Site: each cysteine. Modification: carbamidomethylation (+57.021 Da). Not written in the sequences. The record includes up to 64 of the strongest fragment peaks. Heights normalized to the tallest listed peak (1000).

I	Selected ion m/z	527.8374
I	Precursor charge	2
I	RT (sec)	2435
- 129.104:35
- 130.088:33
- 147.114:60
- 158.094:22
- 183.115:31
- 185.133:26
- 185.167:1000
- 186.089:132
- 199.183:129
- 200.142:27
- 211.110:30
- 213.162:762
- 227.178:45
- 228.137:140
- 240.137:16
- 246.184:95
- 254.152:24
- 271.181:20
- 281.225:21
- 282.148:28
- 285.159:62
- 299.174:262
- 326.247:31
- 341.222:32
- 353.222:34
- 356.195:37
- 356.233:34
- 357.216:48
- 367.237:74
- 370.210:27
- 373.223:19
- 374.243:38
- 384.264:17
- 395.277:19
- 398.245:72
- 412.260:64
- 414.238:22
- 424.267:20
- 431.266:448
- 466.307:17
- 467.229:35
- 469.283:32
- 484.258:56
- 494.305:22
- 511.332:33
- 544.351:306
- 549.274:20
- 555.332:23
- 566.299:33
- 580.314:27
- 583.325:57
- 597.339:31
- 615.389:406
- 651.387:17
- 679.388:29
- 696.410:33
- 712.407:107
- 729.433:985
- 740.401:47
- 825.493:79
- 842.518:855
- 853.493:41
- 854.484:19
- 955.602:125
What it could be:
#1 VLINALGQVK	99%
PTMs: none | Share of listed intensity explained: 88% | From protein: Dual specificity mitogen-activated protein kinase kinase 6 (MAP2K6, P52564) | Location: 185-194 | Taxon: Homo sapiens | Order not shown by the fragments: none
Fragment annotation: 147.114 [y1], 246.184 [y2], 374.243 [y3], 431.266 [y4], 544.351 [y5], 615.389 [y6], 729.433 [y7], 842.518 [y8], 955.602 [y9], 213.162 [b2], 326.247 [b3], 511.332 [b5], 129.104 [y1-H2O], 130.088 [y1-NH3], 356.233 [y3-H2O], 357.216 [y3-NH3], 414.238 [y4-NH3], 712.407 [y7-NH3], 825.493 [y8-NH3], 494.305 [b5-NH3], 185.167 [a2], 158.094 [int NA-CO], 186.089 [int NA], 199.183 [int LI-CO], 200.142 [int IN-CO], 227.178 [int LI], 228.137 [int IN], 285.159 [int GQV], 299.174 [int INA], 341.222 [int LIN], 356.195 [int NALG], 370.210 [int ALGQ], 398.245 [int LGQV], 412.260 [int LINA]

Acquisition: This sample is of Homo sapiens origin. Note that fragmentation was by HCD.